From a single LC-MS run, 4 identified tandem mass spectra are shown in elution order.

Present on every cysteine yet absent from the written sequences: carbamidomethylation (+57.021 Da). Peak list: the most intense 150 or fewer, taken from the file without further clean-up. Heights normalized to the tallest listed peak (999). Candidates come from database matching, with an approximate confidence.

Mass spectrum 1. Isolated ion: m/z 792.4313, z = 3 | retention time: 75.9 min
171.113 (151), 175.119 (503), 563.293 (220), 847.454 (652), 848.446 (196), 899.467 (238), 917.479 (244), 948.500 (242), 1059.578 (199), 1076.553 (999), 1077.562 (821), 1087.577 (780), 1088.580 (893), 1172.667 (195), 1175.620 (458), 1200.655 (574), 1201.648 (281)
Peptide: TRISDSGLSVAIVGATGQVGTVMR
Estimated confidence: 90%
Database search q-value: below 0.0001
Residues whose order the peaks leave open: T1-R2, I3-S9, V10-A11, G14-A15, G17-V19, G20-M23
Fragment matches:
- 1076.55: y11
- 1088.58: b11 isotope
- 1077.56: y11 isotope
- 1087.58: b11
- 847.45: y8
- 1200.66: b12
- 175.12: y1
- 1175.62: y12
- 1201.65: b12 isotope
- 917.48: b9
- 948.50: y9
- 899.47: b9-H2O
- 563.29: y5
- 1059.58: y22++
- 848.45: b18-H2O++
- 1172.67: a12
- 171.11: int. GL

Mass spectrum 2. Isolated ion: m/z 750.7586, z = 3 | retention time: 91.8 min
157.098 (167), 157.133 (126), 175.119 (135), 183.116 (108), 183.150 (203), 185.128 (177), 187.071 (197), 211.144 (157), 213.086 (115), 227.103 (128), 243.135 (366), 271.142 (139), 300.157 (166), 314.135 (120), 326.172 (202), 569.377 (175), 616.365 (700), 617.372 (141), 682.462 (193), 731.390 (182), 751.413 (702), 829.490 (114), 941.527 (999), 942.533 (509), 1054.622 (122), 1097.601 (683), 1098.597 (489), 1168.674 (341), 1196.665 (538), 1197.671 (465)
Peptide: RSLVLLENDGVLPLDPTSALK
Estimated confidence: 90%
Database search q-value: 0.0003
Residues whose order the peaks leave open: R1-L5, E7-G10, P13-L14, P16-K21
Fragment matches:
- 941.53: y9
- 616.37: y6
- 1097.60: b10
- 1196.67: b11
- 942.53: y9 isotope
- 1098.60: b10 isotope
- 1197.67: b11 isotope
- 243.14: int. LE
- 1168.67: a11
- 183.15: int. LP-CO
- 326.17: int. PLD
- 682.46: b6
- 731.39: y7
- 185.13: int. AL
- 569.38: b5
- 157.10: int. GV
- 211.14: int. LP
- 617.37: y6 isotope
- 157.13: int. AL-CO
- 1054.62: y10
- 314.14: int. DPT
- 213.09: int. DP

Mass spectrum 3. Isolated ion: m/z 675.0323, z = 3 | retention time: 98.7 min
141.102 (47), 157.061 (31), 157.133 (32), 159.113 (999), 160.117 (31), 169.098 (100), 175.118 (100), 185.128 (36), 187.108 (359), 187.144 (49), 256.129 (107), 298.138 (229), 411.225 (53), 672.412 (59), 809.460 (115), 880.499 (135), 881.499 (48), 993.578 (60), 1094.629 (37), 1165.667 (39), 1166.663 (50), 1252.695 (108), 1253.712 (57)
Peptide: SVSSPAELSATIAHAAELLR
Estimated confidence: 90%
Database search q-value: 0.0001
Residues whose order the peaks leave open: S1-V2, S3-L8, H14-L19
Fragment matches:
- 159.11: a2
- 187.11: b2
- 298.14: int. PAE
- 880.50: y8
- 809.46: y7
- 1252.70: y12
- 256.13: b3-H2O
- 169.10: b2-H2O
- 175.12: y1
- 993.58: y9
- 411.23: int. PAEL
- 1166.66: y11 isotope
- 881.50: y8 isotope
- 1165.67: y11
- 1094.63: y10
- 185.13: int. IA
- 157.13: int. IA-CO
- 160.12: a2 isotope

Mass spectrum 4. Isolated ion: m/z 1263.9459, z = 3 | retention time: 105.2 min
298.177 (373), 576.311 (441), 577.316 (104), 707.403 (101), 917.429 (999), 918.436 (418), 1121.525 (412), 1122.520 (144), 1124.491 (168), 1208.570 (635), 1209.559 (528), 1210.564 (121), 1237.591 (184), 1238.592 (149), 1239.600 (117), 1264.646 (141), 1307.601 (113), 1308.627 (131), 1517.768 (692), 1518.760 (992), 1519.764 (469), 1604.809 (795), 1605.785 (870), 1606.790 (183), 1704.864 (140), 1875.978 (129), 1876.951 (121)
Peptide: IVSEDHAADWLYNGETITAVSPIVSGFPEDSINSR
Estimated confidence: 90%
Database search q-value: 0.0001
Residues whose order the peaks leave open: I1-W10, Y12-I17, T18-V20, P22-I23, G26-F27, P28-D30, S31-R35
Fragment matches:
- 917.43: y8
- 1518.76: y14 isotope
- 1604.81: y15
- 1517.77: y14
- 1208.57: y11
- 1519.76: y14 2nd isotope
- 576.31: y5
- 918.44: y8 isotope
- 1121.53: y10
- 298.18: int. SPI
- 1237.59: b11
- 1124.49: b10
- 1238.59: b11 isotope
- 1122.52: y10 isotope
- 1875.98: y18
- 1239.60: b11 2nd isotope
- 1307.60: y12
- 577.32: y5 isotope

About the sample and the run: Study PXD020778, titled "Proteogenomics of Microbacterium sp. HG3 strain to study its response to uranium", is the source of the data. Sample source (organism): Microbacterium sp. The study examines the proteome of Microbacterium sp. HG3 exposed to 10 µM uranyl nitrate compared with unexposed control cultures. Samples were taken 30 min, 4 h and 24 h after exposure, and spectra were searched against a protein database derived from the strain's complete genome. Sample conditions: strain: HG3. Proteins were proteolysed with trypsin. The instrument in this experiment was Q Exactive HF.